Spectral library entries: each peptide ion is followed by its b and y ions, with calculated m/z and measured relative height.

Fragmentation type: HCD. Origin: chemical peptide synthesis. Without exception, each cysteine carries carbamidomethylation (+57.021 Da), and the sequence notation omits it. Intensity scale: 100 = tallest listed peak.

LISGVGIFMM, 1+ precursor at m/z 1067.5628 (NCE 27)
227.175; I=13 <b2>
281.099; I=21 <y2>
371.229; I=11 <b4>
428.167; I=14 <y3>
470.297; I=22 <b5>
527.319; I=100 <b6>
598.273; I=11 <y5>
640.403; I=45 <b7>
754.363; I=9 <y7>
787.471; I=45 <b8>
841.395; I=17 <y8>
918.512; I=21 <b9>

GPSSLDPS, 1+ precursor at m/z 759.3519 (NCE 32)
155.081; I=28 <b2>
203.103; I=100 <y2>
242.114; I=52 <b3>
318.130; I=39 <y3>
329.146; I=37 <b4>
442.230; I=27 <b5>
557.257; I=86 <b6>

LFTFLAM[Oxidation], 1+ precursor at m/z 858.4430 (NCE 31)
166.053; I=46 <y1>
237.090; I=78 <y2>
261.160; I=53 <b2>
350.174; I=31 <y3>
362.207; I=100 <b3>
497.243; I=15 <y4>
509.276; I=23 <b4>
598.291; I=9 <y5>

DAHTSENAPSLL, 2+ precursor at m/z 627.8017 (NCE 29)
132.102; I=9 <y1>
245.186; I=24 <y2>
324.130; I=6 <b3>
332.218; I=3 <y3>
378.151; I=5 <b7²⁺>
413.670; I=16 <b8²⁺>
425.178; I=8 <b4>
429.271; I=48 <y4>
462.196; I=6 <b9²⁺>
500.308; I=4 <y5>
505.712; I=7 <b10²⁺>
512.210; I=3 <b5>
562.254; I=2 <b11²⁺>
641.253; I=8 <b6>
755.295; I=25 <b7>
826.333; I=100 <b8>
923.385; I=1 <b9>
1010.417; I=24 <b10>
1123.501; I=5 <b11>

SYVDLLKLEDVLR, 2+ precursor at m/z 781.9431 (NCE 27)
175.119; I=15 <y1>
251.103; I=39 <b2>
288.203; I=6 <y2>
350.171; I=11 <b3>
387.271; I=44 <y3>
436.764; I=4 <y7²⁺>
465.198; I=34 <b4>
493.306; I=4 <y8²⁺>
502.298; I=17 <y4>
549.848; I=17 <y9²⁺>
578.282; I=40 <b5>
607.361; I=33 <y10²⁺>
631.341; I=33 <y5>
656.895; I=56 <y11²⁺>
691.366; I=23 <b6>
738.427; I=8 <y12²⁺>
744.425; I=80 <y6>
819.461; I=4 <b7>
872.520; I=100 <y7>
932.545; I=16 <b8>
985.604; I=57 <y8>
1061.588; I=7 <b9>
1098.688; I=16 <y9>
1176.615; I=24 <b10>
1213.715; I=30 <y10>
1275.683; I=1 <b11>
1312.783; I=9 <y11>
1388.767; I=3 <b12>

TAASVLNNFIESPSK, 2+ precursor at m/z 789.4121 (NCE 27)
147.113; I=7 <y1>
173.092; I=43 <b2>
234.145; I=4 <y2>
244.129; I=25 <b3>
331.161; I=17 <b4>
331.198; I=31 <y3>
418.230; I=41 <y4>
430.230; I=15 <b5>
543.314; I=6 <b6>
547.272; I=27 <y5>
574.801; I=4 <y10²⁺>
624.335; I=3 <y11²⁺>
657.357; I=3 <b7>
660.356; I=17 <y6>
667.851; I=3 <y12²⁺>
703.370; I=7 <y13²⁺>
771.400; I=4 <b8>
807.425; I=15 <y7>
918.468; I=5 <b9>
921.468; I=23 <y8>
1031.552; I=1 <b10>
1035.510; I=71 <y9>
1148.595; I=100 <y10>
1160.595; I=3 <b11>
1247.663; I=26 <y11>
1334.695; I=27 <y12>
1405.732; I=13 <y13>
1431.711; I=2 <b14>

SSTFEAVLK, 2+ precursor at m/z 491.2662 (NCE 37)
147.113; I=64 <y1>
175.071; I=47 <b2>
260.197; I=100 <y2>
276.119; I=2 <b3>
353.710; I=11 <y6²⁺>
359.265; I=33 <y3>
430.302; I=68 <y4>
559.345; I=90 <y5>
706.413; I=85 <y6>
807.461; I=30 <y7>
894.493; I=5 <y8>

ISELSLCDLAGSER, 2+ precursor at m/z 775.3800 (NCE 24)
175.119; I=5 <y1>
201.123; I=14 <b2>
304.162; I=5 <y2>
330.166; I=51 <b3>
391.194; I=8 <y3>
443.250; I=22 <b4>
448.215; I=39 <y4>
510.743; I=3 <y9²⁺>
519.252; I=28 <y5>
530.282; I=14 <b5>
554.259; I=3 <y10²⁺>
610.801; I=10 <y11²⁺>
632.336; I=15 <y6>
643.366; I=8 <b6>
675.322; I=11 <y12²⁺>
718.838; I=10 <y13²⁺>
747.363; I=31 <y7>
803.397; I=3 <b7>
907.394; I=87 <y8>
918.424; I=7 <b8>
1020.478; I=49 <y9>
1031.508; I=3 <b9>
1102.545; I=4 <b10>
1107.510; I=100 <y10>
1159.566; I=1 <b11>
1220.594; I=23 <y11>
1349.637; I=8 <y12>
1436.669; I=8 <y13>

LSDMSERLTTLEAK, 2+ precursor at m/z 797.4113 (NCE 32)
147.113; I=51 <y1>
201.123; I=16 <b2>
218.150; I=100 <y2>
316.150; I=21 <b3>
347.193; I=20 <y3>
447.191; I=3 <b4>
460.277; I=7 <y4>
517.253; I=3 <b9²⁺>
561.324; I=8 <y5>
567.777; I=6 <b10²⁺>
574.320; I=2 <y10²⁺>
624.319; I=2 <b11²⁺>
639.840; I=39 <y11²⁺>
662.372; I=7 <y6>
688.840; I=9 <b12²⁺>
697.353; I=10 <y12²⁺>
724.359; I=3 <b13²⁺>
740.869; I=20 <y13²⁺>
819.367; I=8 <b7>
931.557; I=6 <y8>
932.451; I=8 <b8>
1033.498; I=12 <b9>
1060.600; I=5 <y9>
1134.546; I=33 <b10>
1147.632; I=9 <y10>
1247.630; I=27 <b11>
1278.672; I=5 <y11>
1376.673; I=76 <b12>
1393.699; I=7 <y12>
1447.710; I=28 <b13>
1480.731; I=5 <y13>